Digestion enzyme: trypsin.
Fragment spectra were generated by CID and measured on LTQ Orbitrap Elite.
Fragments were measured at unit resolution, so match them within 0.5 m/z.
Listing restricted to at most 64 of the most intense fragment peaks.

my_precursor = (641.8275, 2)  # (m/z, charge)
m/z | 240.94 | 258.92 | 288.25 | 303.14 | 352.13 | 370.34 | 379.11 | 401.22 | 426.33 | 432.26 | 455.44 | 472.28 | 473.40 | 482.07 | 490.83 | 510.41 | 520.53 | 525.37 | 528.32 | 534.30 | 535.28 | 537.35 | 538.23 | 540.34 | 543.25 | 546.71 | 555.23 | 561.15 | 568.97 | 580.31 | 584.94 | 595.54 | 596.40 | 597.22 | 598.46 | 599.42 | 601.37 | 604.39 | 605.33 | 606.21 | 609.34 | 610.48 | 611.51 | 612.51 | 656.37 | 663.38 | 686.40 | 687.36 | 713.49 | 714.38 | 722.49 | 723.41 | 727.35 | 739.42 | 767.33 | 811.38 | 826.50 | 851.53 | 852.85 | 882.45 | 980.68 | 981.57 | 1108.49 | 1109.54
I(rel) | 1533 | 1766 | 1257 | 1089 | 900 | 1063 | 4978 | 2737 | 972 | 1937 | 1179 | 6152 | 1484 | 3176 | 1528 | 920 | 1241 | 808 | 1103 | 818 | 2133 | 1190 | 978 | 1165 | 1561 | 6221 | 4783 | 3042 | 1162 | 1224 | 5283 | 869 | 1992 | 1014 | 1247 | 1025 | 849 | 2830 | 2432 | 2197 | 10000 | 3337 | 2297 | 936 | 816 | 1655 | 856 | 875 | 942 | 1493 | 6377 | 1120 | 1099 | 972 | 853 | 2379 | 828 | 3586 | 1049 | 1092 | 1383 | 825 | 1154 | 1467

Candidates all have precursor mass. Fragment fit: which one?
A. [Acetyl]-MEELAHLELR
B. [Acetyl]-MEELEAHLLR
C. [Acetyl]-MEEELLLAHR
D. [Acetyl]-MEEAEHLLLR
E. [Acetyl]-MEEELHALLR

E
Matched b and y ions per candidate: 10 for A, 14 for B, 12 for C, 12 for D and 17 for E.

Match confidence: 0.99
Peak identities: 288.25 = y(2), 303.14 = b(2), 401.22 = y(3), 426.33 = y(7)^2, 432.26 = b(3), 472.28 = y(4), 473.40 = y(4) M+1, 490.83 = y(8)^2, 543.25 = b(4)-18, 555.23 = y(9)^2 or b(9)^2, 561.15 = b(4), 609.34 = y(5), 610.48 = y(5) M+1, 722.49 = y(6), 723.41 = y(6) M+1, 811.38 = b(6), 851.53 = y(7), 882.45 = b(7), 980.68 = y(8), 981.57 = y(8) M+1, 1108.49 = b(9), 1109.54 = y(9)